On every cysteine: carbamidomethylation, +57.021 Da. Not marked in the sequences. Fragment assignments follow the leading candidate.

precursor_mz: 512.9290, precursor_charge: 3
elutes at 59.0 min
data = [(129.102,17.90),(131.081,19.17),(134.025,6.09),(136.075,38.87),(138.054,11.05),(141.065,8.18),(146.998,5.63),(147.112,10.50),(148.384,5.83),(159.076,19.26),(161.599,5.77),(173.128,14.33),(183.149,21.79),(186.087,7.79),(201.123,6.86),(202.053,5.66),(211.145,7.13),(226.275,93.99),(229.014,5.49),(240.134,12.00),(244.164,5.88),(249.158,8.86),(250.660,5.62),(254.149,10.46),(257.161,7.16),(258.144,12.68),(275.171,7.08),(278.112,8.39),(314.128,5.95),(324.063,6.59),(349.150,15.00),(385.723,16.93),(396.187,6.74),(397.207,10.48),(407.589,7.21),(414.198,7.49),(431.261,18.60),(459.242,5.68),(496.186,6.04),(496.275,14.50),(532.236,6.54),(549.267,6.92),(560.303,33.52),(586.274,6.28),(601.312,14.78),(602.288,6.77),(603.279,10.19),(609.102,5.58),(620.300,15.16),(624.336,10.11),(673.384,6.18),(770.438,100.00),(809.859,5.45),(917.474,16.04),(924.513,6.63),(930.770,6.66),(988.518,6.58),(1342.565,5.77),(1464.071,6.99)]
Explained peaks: 129.102 y1-H2O+, 131.081 a2+, 136.075 imm(Y), 141.065 b2-H2O+, 147.112 y1+, 159.076 b2+, 173.128 int. SI-CO, 183.149 int. PI-CO, 186.087 int. NA, 201.123 int. SI, 211.145 int. PI, 244.164 a3+, 254.149 b3-H2O+, 257.161 y2-H2O+, 258.144 y2-NH3+, 275.171 y2+, 278.112 int. YN, 349.150 int. YNA, 385.723 y7++, 397.207 int. PIEG, 414.198 int. EGVQ, 431.261 y4+, 459.242 y8++, 496.186 int. YNAM(+15.99), 496.275 int. PIEGV, 532.236 b5-NH3+, 549.267 b5+, 560.303 y5+, 602.288 b6-H2O+, 603.279 b6-NH3+, 620.300 b6+, 624.336 int. PIEGVQ, 673.384 y6+, 770.438 y7+, 917.474 y8+, 924.513 y9-CH4SO+, 988.518 y9+
Candidate peptides:
1. ASIYNAM(+15.99)PIEGVQK (very high, 99%)
Mods: oxidation on M7
Calculated mass: 1535.7654 Da
Precursor mass error: -0.1 ppm
Bond coverage: 9 of 13
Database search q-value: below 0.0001
Species: Chlamydomonas reinhardtii
Observed mass: 1535.765 Da
Residues the ladder does not order: A1-S2, I3-N5, G11-V12

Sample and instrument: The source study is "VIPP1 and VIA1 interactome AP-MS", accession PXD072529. Species in the dataset: Synechocystis sp. PCC 6803 and Chlamydomonas reinhardtii. The study identifies interaction partners of the chloroplast protein VIA1 and the thylakoid remodelling factor VIPP1, using FLAG and anti-VIPP1 co-immunoprecipitation with mass spectrometry in Chlamydomonas reinhardtii under standard and high light, in wild type and via1 backgrounds, with bead-only or untagged controls. A FLAG IP of a tagged VIA1 ortholog in Synechocystis sp. PCC 6803 tests conservation. Sample details: extract: co-immunoprecipitation eluate, in-gel trypsin digest. Proteins were digested with trypsin. The fragmentation method was HCD.